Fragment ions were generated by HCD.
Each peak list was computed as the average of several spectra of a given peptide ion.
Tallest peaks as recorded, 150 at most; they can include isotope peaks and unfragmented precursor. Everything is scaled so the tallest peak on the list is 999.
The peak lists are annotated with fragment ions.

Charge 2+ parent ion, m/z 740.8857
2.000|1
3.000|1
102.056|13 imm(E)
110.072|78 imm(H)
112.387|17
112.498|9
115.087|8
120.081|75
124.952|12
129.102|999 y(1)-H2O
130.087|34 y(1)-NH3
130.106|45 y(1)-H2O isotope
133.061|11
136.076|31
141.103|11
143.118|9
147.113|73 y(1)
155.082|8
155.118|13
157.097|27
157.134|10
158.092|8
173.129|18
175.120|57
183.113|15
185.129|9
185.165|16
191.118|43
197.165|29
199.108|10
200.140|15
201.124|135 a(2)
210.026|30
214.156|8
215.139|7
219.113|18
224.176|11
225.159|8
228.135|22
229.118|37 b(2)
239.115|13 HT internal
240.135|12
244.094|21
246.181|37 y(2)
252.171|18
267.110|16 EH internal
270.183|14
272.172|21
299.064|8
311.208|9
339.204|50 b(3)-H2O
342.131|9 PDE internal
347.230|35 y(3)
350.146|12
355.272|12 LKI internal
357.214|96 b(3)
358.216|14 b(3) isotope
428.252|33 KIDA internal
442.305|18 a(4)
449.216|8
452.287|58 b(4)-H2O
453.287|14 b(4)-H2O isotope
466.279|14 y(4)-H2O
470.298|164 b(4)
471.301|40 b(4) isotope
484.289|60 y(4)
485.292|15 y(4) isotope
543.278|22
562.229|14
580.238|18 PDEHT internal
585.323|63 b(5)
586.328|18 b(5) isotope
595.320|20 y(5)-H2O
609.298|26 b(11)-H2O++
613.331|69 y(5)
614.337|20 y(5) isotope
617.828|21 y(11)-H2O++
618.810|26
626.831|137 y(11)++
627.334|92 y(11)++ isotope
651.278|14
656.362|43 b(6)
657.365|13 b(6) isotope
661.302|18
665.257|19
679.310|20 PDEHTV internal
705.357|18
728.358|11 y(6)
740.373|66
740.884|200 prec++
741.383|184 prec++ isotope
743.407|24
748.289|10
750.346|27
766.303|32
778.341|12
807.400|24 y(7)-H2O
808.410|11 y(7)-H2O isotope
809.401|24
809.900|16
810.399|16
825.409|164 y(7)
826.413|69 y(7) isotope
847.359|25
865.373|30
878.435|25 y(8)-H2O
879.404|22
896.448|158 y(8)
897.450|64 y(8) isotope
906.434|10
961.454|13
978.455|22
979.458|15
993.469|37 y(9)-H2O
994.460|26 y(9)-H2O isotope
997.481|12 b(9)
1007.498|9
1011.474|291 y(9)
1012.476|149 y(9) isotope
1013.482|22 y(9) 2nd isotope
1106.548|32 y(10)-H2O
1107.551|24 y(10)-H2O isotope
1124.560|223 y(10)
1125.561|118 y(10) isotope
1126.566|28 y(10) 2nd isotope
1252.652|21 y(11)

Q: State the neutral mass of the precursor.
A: 1479.757 Da, where the mass equals 2 times (m/z − 1.00728).

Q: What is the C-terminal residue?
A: That is lysine (K).

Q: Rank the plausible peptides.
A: DLKIDAPDEHTVK
Confidence in the match: 99%

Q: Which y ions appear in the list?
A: y1, y2, y3, y4, y5, y6, y7, y8, y9, y10 and y11.

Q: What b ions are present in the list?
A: b2, b3, b4, b5, b6 and b9.

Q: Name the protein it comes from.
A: Probable D,D-dipeptide-binding periplasmic protein DdpA (ddpA, P76128), residues 137 to 149.